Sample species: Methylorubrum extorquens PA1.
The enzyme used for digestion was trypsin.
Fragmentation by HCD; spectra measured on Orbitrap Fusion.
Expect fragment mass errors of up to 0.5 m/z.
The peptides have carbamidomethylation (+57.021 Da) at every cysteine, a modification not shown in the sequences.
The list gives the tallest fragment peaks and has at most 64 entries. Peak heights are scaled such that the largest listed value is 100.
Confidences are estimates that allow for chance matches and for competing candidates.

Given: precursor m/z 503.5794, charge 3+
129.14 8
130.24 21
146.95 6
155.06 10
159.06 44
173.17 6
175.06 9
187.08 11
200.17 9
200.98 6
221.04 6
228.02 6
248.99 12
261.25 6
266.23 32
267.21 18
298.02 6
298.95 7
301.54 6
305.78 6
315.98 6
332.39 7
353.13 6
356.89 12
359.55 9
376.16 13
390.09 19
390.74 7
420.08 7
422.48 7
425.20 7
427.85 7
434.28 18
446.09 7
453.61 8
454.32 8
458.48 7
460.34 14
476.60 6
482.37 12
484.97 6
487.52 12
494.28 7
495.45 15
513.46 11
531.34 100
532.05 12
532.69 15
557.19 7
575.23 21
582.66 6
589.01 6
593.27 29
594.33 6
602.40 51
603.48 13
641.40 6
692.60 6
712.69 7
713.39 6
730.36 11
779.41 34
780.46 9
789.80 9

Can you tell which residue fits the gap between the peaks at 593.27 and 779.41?
The distance between the peaks is 186.14, which fits the residue mass of tryptophan (W), 186.08.

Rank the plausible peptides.
EHPGTAWQAPTSRA
Reliability: very strong

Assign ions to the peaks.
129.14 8 ?
130.24 21 ?
146.95 6 ?
155.06 10 ?
159.06 44 imm. W
173.17 6 ?
175.06 9 ?
187.08 11 ?
200.17 9 ?
200.98 6 ?
221.04 6 ?
228.02 6 ?
248.99 12 ?
261.25 6 ?
266.23 32 y5++
267.21 18 ?
298.02 6 ?
298.95 7 ?
301.54 6 ?
305.78 6 ?
315.98 6 ?
332.39 7 ?
353.13 6 ?
356.89 12 y7-H2O++
359.55 9 ?
376.16 13 ?
390.09 19 b7++
390.74 7 ?
420.08 7 ?
422.48 7 ?
425.20 7 ?
427.85 7 ?
434.28 18 y4
446.09 7 ?
453.61 8 ?
454.32 8 b8++
458.48 7 ?
460.34 14 ?
476.60 6 ?
482.37 12 ?
484.97 6 ?
487.52 12 ?
494.28 7 ?
495.45 15 ?
513.46 11 ?
531.34 100 y5
532.05 12 ?
532.69 15 ?
557.19 7 ?
575.23 21 b6-H2O
582.66 6 ?
589.01 6 b11++
593.27 29 b6
594.33 6 b6 isotope
602.40 51 y6
603.48 13 y6 isotope
641.40 6 ?
692.60 6 ?
712.69 7 ?
713.39 6 y7-NH3
730.36 11 y7
779.41 34 b7
780.46 9 b7 isotope
789.80 9 ?

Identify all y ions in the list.
y4, y5, y6 and y7.

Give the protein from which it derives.
Uncharacterized protein (BK022_03240, A0A1S1PB00), residues 66 to 79.